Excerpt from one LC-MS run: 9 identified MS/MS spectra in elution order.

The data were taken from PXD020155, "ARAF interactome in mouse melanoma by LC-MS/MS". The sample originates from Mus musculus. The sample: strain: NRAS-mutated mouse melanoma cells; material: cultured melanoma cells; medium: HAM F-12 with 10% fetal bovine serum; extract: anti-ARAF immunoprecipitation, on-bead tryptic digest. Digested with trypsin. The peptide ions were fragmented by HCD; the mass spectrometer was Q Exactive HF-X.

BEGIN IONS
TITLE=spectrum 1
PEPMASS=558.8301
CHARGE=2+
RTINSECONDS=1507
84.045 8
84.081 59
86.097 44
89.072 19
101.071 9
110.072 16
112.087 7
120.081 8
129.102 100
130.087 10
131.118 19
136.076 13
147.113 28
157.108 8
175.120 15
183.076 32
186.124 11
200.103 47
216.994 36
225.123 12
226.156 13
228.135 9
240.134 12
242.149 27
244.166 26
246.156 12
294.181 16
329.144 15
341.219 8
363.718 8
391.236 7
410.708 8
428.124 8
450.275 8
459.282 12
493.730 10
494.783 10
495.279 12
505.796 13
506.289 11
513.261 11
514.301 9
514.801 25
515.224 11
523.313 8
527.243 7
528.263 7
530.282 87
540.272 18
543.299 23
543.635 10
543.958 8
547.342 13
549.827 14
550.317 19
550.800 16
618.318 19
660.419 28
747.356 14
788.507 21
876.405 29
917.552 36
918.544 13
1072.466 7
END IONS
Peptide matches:
- AQEKLRFPK (very strong)
Elemental formula: C51H85N15O13 | Monoisotopic mass: 1115.6451 Da | Precursor mass error: +0.5 ppm | Precursor neutral mass: 1115.646 Da
Ion assignments: y1 = 147.113, y2 = 244.166, y3 = 391.236, y4 = 547.342, y5 = 660.419, y6 = 788.507, y7 = 917.552, y7++ = 459.282, y8++ = 523.313, b2 = 200.103, b3 = 329.144, b6++ = 363.718, y1-H2O = 129.102, y1-NH3 = 130.087, y2-H2O = 226.156, y7-H2O++ = 450.275, y8-H2O++ = 514.301, y8-NH3++ = 514.801, b2-NH3 = 183.076, prec-H2O++ = 549.827, prec-NH3++ = 550.317, imm. E-H2O = 84.045, imm. K-NH3 = 84.081, imm. L/I = 86.097, imm. Q = 101.071, imm. R-NH3 = 112.087, imm. F = 120.081

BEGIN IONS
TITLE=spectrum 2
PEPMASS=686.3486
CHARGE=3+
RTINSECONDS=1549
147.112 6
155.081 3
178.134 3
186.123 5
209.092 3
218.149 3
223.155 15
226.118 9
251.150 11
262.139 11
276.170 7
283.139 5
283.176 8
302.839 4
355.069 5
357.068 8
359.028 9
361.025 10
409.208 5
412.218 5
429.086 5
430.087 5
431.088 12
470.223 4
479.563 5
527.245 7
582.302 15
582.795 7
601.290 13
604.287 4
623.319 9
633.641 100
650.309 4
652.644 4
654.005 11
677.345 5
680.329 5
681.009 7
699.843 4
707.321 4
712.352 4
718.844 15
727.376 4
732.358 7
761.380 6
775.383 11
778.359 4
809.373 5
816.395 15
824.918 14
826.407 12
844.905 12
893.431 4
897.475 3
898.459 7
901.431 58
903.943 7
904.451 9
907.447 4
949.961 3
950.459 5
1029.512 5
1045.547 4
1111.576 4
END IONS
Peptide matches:
- HITHDERPHGQQIVFKD (strong)
Elemental formula: C90H137N29O27 | Monoisotopic mass: 2056.0239 Da | Precursor mass error: +0.0 ppm | Precursor neutral mass: 2056.024 Da
Ion assignments: y2 = 262.139, y3 = 409.208, y12++ = 727.376, y15++ = 903.943, b2 = 251.150, b5 = 604.287, b12++ = 718.844, b13++ = 775.383, b14++ = 824.918, b15++ = 898.459, y14-NH3++ = 844.905, b14-NH3++ = 816.395, a2 = 223.155, y15++ 13C = 904.451

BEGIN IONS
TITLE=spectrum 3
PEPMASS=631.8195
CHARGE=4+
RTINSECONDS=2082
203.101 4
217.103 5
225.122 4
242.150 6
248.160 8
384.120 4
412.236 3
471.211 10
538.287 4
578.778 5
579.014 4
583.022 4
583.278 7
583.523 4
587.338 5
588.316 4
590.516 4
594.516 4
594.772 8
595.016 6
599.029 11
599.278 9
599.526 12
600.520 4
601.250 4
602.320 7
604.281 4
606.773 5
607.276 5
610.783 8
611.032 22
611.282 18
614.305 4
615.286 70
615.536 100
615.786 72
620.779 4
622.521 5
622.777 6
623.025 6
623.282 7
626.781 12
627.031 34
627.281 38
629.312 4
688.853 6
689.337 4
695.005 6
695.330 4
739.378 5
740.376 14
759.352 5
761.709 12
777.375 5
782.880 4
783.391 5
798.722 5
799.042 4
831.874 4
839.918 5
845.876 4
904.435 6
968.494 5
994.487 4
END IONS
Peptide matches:
- LQSLM[+15.9949]KENSTATEIRQTEAETK (strong)
Elemental formula: C103H178N30O41S | Monoisotopic mass: 2523.2486 Da | Precursor mass error: +0.1 ppm | Precursor neutral mass: 2523.249 Da
Ion assignments: y2 = 248.160, y9++ = 538.287, y12++ = 688.853, y13++ = 739.378, y15++ = 839.918, y16++ = 904.435, y17++ = 968.494, y18+++ = 695.005, y20+++ = 761.709, b2 = 242.150, b2-NH3 = 225.122

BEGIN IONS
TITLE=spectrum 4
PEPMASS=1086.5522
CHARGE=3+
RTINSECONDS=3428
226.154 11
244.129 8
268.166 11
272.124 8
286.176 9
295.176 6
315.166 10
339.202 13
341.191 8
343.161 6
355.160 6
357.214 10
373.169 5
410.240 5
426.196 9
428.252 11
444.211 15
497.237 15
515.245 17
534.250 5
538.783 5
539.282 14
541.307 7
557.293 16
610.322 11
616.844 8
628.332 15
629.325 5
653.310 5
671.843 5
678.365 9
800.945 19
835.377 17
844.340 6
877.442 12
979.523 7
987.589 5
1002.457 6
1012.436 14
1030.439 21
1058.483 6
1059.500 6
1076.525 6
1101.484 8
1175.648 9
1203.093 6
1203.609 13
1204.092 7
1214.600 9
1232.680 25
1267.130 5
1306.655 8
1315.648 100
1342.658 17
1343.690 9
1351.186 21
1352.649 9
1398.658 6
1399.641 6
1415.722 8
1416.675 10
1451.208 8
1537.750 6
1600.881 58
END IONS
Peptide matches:
- AITAAEAPGAGSGSGGSESVPTGIGPVSTLHSLHGK (strong)
Elemental formula: C138H225N41O50 | Monoisotopic mass: 3256.6324 Da | Precursor mass error: +0.7 ppm | Precursor neutral mass: 3256.635 Da
Ion assignments: y3 = 341.191, y5 = 541.307, y6 = 678.365, y9 = 979.523, y11 = 1175.648, y12 = 1232.680, y12++ = 616.844, y16 = 1600.881, y16++ = 800.945, y26++ = 1203.093, y28++ = 1267.130, y29++ = 1315.648, y30++ = 1351.186, y31++ = 1415.722, y32++ = 1451.208, b3 = 286.176, b4 = 357.214, b5 = 428.252, b6 = 557.293, b7 = 628.332, y29-H2O++ = 1306.655, y30-NH3++ = 1342.658, b3-H2O = 268.166, b4-H2O = 339.202, b5-H2O = 410.240, b6-H2O = 539.282, b7-H2O = 610.322, int TAA = 244.129, int AAE = 272.124, int AAEA = 343.161, int EAPG = 355.160, int TAAE = 373.169

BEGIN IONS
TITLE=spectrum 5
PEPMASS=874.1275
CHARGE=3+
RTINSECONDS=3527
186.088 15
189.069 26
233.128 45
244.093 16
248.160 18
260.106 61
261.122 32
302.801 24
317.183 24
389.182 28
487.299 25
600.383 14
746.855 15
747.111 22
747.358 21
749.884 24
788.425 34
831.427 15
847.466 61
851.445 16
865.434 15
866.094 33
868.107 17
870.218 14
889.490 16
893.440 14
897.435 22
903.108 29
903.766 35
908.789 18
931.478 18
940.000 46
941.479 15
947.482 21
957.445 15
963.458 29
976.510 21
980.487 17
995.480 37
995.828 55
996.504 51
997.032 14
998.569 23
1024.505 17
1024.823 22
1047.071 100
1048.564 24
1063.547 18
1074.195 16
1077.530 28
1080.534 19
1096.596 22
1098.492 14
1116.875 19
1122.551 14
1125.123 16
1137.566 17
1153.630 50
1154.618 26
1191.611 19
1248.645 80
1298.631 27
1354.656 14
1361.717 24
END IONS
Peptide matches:
- AGGEGGVTLGQPHLSRQDLATLDVTK (strong)
Elemental formula: C111H186N34O39 | Monoisotopic mass: 2619.3616 Da | Precursor mass error: -0.4 ppm | Precursor neutral mass: 2619.361 Da
Ion assignments: y2 = 248.160, y15++ = 847.466, y17++ = 940.000, y19++ = 1047.071, y20++ = 1096.596, y21++ = 1125.123, y22++ = 1153.630, b3 = 186.088, b12 = 1024.505, b23++ = 1137.566, y17-NH3++ = 931.478, a12 = 996.504, prec-H2O+++ = 868.107, int GGE = 244.093

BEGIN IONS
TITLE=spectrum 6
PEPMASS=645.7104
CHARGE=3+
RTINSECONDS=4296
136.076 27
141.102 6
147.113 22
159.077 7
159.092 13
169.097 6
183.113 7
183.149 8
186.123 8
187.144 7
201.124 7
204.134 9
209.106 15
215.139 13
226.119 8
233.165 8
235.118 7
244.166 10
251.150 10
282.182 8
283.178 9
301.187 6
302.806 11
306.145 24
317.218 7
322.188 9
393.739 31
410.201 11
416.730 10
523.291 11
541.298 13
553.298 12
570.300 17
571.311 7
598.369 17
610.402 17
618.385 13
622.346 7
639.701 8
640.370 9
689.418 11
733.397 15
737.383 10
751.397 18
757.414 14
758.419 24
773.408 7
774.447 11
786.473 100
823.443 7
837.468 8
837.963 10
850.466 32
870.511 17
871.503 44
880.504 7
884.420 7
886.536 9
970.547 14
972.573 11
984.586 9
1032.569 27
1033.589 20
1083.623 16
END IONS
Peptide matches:
- IPPSSAPTVLSVPAGTTIVK (strong)
Elemental formula: C88H151N21O27 | Monoisotopic mass: 1934.1088 Da | Precursor mass error: +0.3 ppm | Precursor neutral mass: 1934.109 Da
Ion assignments: y1 = 147.113, y6 = 618.385, y7 = 689.418, y8 = 786.473, y8++ = 393.739, y10 = 972.573, b6 = 553.298, b8 = 751.397, b9 = 850.466, b11-H2O = 1032.569, a2 = 183.149, prec-H2O+++ = 639.701, int PAG = 226.119, int PAGTTI = 541.298

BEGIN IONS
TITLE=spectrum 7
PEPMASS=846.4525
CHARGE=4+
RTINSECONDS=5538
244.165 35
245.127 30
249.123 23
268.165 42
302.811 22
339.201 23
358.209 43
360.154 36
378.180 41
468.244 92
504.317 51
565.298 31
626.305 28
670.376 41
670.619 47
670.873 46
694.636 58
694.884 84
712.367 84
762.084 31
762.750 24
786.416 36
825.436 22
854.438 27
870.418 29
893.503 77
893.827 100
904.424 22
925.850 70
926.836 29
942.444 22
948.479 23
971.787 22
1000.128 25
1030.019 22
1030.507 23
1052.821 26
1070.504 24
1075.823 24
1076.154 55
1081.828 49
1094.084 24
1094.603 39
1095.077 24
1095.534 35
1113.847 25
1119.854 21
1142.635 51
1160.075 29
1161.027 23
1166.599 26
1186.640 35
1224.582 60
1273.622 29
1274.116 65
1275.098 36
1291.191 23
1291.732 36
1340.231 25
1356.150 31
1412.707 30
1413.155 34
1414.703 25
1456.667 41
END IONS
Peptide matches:
- FTFPDPPPLSPPVLGLHGVTFGYEGQKPLFK (strong)
Elemental formula: C165H240N36O41 | Monoisotopic mass: 3381.7802 Da | Precursor mass error: +0.2 ppm | Precursor neutral mass: 3381.781 Da
Ion assignments: y4 = 504.317, y10 = 1166.599, y15++ = 854.438, y20++ = 1094.084, y21++ = 1142.635, y21+++ = 762.084, y24++ = 1291.191, y25+++ = 893.503, y26+++ = 925.850, b2 = 249.123, b3-H2O = 378.180

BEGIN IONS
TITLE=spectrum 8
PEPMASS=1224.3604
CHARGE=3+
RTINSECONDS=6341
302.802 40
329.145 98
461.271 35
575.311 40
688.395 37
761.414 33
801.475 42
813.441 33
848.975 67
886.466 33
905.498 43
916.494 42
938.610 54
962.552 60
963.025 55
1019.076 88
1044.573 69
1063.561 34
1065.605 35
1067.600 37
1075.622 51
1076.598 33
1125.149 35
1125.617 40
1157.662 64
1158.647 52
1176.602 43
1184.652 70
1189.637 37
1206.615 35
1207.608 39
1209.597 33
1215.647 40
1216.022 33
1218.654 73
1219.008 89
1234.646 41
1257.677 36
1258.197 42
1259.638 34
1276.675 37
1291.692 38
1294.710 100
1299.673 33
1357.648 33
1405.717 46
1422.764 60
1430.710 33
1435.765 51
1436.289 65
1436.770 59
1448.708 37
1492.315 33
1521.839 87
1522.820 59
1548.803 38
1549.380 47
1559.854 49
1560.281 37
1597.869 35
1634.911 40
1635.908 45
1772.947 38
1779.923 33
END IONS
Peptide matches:
- KYADVIIPRGADNLVAINLIVQHIQDILNGGLSK (strong)
Elemental formula: C165H276N46O48 | Monoisotopic mass: 3670.0570 Da | Precursor mass error: +0.6 ppm | Precursor neutral mass: 3670.059 Da
Ion assignments: y5 = 461.271, y6 = 575.311, y7 = 688.395, y8 = 801.475, y9 = 916.494, y10 = 1044.573, y11 = 1157.662, y12 = 1294.710, y13 = 1422.764, y14 = 1521.839, y14++ = 761.414, y15 = 1634.911, b15++ = 813.441, b16++ = 848.975, b17++ = 905.498, b18++ = 962.552, b19++ = 1019.076, b20++ = 1075.622, b21++ = 1125.149, b27++ = 1492.315, y13-NH3 = 1405.717, y15 13C = 1635.908

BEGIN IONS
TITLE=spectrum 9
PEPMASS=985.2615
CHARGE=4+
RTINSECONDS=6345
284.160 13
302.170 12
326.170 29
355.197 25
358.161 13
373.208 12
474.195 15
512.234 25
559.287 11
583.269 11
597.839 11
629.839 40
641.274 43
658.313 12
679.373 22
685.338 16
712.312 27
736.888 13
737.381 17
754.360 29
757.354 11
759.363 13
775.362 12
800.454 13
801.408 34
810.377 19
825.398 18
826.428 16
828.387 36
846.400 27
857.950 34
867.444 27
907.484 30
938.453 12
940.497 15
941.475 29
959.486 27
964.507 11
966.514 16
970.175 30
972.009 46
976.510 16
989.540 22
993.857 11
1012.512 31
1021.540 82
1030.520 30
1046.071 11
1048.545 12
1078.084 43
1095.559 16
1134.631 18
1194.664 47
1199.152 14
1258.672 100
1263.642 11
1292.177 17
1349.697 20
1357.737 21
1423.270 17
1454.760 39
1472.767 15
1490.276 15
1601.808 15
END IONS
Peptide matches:
- TVTAWDTAIAPLDGEELIVEVLEDVPLTM[+15.9949]HNFVRK (very strong)
Elemental formula: C177H281N43O56S | Monoisotopic mass: 3937.0183 Da | Precursor mass error: -0.4 ppm | Precursor neutral mass: 3937.017 Da
Ion assignments: y6 = 800.454, y10 = 1258.672, y10++ = 629.839, y11 = 1357.737, y11++ = 679.373, y12 = 1472.767, y12++ = 736.888, y13 = 1601.808, y13++ = 801.408, y14++ = 857.950, y15++ = 907.484, y16++ = 972.009, y17++ = 1021.540, y18++ = 1078.084, y19++ = 1134.631, y20++ = 1199.152, y22++ = 1292.177, y23++ = 1349.697, y25++ = 1454.760, y25+++ = 970.175, y26++ = 1490.276, y26+++ = 993.857, b3 = 302.170, b4 = 373.208, b5 = 559.287, b7 = 775.362, b8 = 846.400, b9 = 959.486, b10 = 1030.520, y10-CH4SO++ = 597.839, y17-CH4SO++ = 989.540, b3-H2O = 284.160, b4-H2O = 355.197, b7-H2O = 757.354, b8-H2O = 828.387, b9-H2O = 941.475, b10-H2O = 1012.512, int PLD = 326.170, int LED = 358.161, int TAWD = 474.195, int PLDGE = 512.234, int PLDGEE = 641.274